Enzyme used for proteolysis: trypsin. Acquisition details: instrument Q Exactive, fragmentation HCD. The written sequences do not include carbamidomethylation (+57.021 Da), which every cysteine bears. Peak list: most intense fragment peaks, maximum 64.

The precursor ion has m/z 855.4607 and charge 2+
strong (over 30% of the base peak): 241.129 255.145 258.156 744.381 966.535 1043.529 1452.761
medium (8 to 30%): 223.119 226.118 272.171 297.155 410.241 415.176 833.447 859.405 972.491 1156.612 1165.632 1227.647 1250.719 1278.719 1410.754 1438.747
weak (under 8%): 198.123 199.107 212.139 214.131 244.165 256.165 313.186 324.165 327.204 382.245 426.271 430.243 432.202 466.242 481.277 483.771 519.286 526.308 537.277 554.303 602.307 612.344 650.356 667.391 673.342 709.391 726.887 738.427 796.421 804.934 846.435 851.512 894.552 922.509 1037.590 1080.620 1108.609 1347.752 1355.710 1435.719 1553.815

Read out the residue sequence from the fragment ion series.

The 2+ precursor at m/z 855.4607 corresponds to a neutral mass of 1708.907 Da.

y series from the C-terminal end, starting value H2O + H+ (19.018):
y2 272.171: +253.153 = a gap, perhaps P + R
y3 432.202: +160.031 = C(+57.02)
y5 602.307: +170.105 = a gap, perhaps A + V, or G + L/I
y6 673.342: +71.035 = A
y7 744.381: +71.039 = A
y8 859.405: +115.024 = D
y9 972.491: +113.086 = L/I
y10 1043.529: +71.038 = A
y11 1156.612: +113.083 = L/I
y12 1227.647: +71.035 = A
y13 1355.710: +128.063 = Q
y14 1452.761: +97.051 = P
The whole peptide (MH+) lies 257.15 above the last y ion, matching a gap, perhaps E + K, or R + T

Reading the b ions from the N-terminus, with a proton (1.007) as the start:
b2 258.156: +257.149 = a gap, perhaps E + K, or R + T
b? 554.303: +296.147 = residues left unassigned
b? 667.391: +113.088 = L/I
b? 738.427: +71.036 = A
b? 851.512: +113.085 = L/I
b? 966.535: +115.023 = D
b? 1108.609: +142.074 = maybe A + A
b? 1165.632: +57.023 = G
b? 1278.719: +113.087 = L/I
b? 1438.747: +160.028 = C(+57.02)
The last b ion falls 253.16 short of MH+ minus water, which corresponds to a gap, perhaps P + R

From these steps alone: <257.149>PQALALDAAGLC<253.153>. I and L are not distinguished.

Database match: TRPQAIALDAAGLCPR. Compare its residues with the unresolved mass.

TR weighs 257.149, for the gap of 257.149.
PR weighs 253.154, for the gap of 253.153.
The whole peptide comes to 1708.904 Da, against 1708.907 measured.

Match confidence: firm
Ion assignments: 272.17 = y2, 432.20 = y3, 602.31 = y5, 673.34 = y6, 744.38 = y7, 859.41 = y8, 972.49 = y9, 1043.53 = y10, 1156.61 = y11, 1227.65 = y12, 1355.71 = y13, 1452.76 = y14, 726.89 = y14++, 804.93 = y15++, 258.16 = b2, 554.30 = b5, 667.39 = b6, 738.43 = b7, 851.51 = b8, 966.54 = b9, 483.77 = b9++, 519.29 = b10++, 1108.61 = b11, 1165.63 = b12, 1278.72 = b13, 1438.75 = b14, 255.15 = y2-NH3, 415.18 = y3-NH3, 796.42 = y15-NH3++, 241.13 = b2-NH3, 466.24 = b4-NH3, 537.28 = b5-NH3, 650.36 = b6-NH3, 526.31 = a5, 1080.62 = a11, 1250.72 = a13, 1410.75 = a14, 198.12 = internal PQ-CO, 226.12 = internal PQ, 256.17 = internal AIA, 297.16 = internal PQA, 313.19 = internal QAI, 410.24 = internal PQAI, 481.28 = internal PQAIA